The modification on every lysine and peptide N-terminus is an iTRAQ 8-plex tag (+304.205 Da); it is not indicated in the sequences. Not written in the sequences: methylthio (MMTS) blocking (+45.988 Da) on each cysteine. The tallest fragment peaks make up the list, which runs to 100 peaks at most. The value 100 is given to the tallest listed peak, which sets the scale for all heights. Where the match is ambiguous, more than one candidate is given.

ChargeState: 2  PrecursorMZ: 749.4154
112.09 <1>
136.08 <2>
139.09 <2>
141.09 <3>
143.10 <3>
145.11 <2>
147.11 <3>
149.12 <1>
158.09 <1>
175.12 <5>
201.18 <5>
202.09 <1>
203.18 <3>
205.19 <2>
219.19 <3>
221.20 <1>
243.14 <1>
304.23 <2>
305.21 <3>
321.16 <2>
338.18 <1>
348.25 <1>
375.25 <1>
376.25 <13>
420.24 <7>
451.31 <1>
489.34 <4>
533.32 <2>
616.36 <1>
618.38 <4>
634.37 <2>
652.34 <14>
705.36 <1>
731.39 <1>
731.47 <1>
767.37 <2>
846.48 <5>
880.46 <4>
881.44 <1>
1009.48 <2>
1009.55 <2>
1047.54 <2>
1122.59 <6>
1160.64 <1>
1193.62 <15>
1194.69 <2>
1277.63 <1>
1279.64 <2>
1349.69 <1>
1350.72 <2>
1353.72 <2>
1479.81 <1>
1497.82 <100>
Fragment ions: {"175.12": "y1", "338.18": "y2", "652.34": "y5", "767.37": "y6", "880.46": "y7", "1009.48": "y8", "1122.59": "y9", "376.25": "b1", "489.34": "b2", "618.38": "b3", "731.47": "b4", "846.48": "b5", "1047.54": "b7", "1160.64": "b8", "158.09": "y1-NH3", "321.16": "y2-NH3", "1497.82": "p", "112.09": "immonium R-NH3", "136.08": "immonium Y", "305.21": "whole tag"}
Rank 1: ALELDSNLYR, 0.99
PTMs: only the fixed ones
Theoretical neutral mass: 1496.8142 Da
Error: +1.4 ppm
Intensity explained: 68%
Cleavages seen: 8 of 9
Taxon: Homo sapiens
Observed mass: 1496.816 Da

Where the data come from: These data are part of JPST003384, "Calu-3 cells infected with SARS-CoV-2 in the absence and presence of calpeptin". The sample comes from Homo sapiens. Conditions of this sample: strain: Calu-3; material: cells. The peptides come from proteins digested with trypsin. The mass spectrometer used for acquisition was TripleTOF 5600.